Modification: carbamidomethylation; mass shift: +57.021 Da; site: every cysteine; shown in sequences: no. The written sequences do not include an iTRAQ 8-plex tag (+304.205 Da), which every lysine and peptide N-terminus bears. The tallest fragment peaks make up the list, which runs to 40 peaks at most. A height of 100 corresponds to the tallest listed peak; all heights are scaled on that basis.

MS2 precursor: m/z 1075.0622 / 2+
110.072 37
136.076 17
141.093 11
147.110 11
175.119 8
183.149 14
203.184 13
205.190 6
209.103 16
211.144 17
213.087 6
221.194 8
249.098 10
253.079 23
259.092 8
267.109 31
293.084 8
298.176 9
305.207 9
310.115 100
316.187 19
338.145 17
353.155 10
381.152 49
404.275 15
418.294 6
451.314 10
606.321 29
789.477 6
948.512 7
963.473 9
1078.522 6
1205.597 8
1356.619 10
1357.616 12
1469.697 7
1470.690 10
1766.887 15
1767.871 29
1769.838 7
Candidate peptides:
1. VGWSVDEAGLTLGEDPLS | tentative, 60%
Measured neutral mass: 2148.110 Da
Peak identities: [(298.176, "y3-H2O"), (316.187, "y3"), (404.275, "b1"), (948.512, "b6"), (1205.597, "b9")]

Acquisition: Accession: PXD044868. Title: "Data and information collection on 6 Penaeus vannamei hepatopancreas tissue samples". The analysed material came from Penaeus vannamei. Sample conditions: material: hepatopancreas; treatment: white spot syndrome virus infection; time: 12 h post infection. Proteins were cut into peptides with trypsin. The measurements were made on Q Exactive HF.